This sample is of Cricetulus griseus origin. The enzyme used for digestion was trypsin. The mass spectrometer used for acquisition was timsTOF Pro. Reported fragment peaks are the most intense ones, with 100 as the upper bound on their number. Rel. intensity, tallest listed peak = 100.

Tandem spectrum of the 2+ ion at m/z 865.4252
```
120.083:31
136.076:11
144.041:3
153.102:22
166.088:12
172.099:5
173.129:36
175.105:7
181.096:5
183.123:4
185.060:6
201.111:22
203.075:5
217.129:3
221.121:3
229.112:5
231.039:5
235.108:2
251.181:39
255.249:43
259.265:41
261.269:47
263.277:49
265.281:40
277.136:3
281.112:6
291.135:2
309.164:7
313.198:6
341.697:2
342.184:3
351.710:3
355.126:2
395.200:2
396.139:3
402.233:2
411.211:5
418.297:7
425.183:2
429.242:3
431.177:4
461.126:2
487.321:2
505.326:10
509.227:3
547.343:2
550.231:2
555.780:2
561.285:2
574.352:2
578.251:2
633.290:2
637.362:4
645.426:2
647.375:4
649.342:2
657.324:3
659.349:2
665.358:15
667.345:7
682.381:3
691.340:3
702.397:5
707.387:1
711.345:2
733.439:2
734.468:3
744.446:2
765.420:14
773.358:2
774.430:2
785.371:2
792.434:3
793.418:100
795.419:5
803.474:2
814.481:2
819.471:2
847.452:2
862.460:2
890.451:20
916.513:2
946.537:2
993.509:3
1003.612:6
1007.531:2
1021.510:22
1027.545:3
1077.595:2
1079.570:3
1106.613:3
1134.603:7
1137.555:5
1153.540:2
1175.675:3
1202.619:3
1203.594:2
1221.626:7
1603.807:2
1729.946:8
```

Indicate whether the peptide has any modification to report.
Yes, this peptide carries a TMTpro tag on the N-terminus and carbamidomethylation on C3.

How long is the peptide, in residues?
12 residues in total.

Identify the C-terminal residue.
F, that is, phenylalanine.

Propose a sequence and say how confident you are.
* (tmtpro)-LSC(cam)QPMLSLDDF	almost certain

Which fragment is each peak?
y_1	166.088
y_2	281.112
int. PML	342.184
y_3	396.139
b_1	418.297
int. SLDD	431.177
b_2-H2O	487.321
b_2	505.326
y_4	509.227
a_3	637.362
int. PMLSLD	657.324
b_3	665.358
a_4	765.420
b_4	793.418
a_6	993.509
b_6	1021.510
b_7	1134.603
b_8	1221.626

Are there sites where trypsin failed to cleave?
No missed cleavages.

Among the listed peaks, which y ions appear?
y1, y2, y3 and y4.

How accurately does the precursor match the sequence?
The computed m/z is 865.4266; the error is therefore -1.7 ppm.

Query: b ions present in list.
b1, b2, b3, b4, b6, b7 and b8.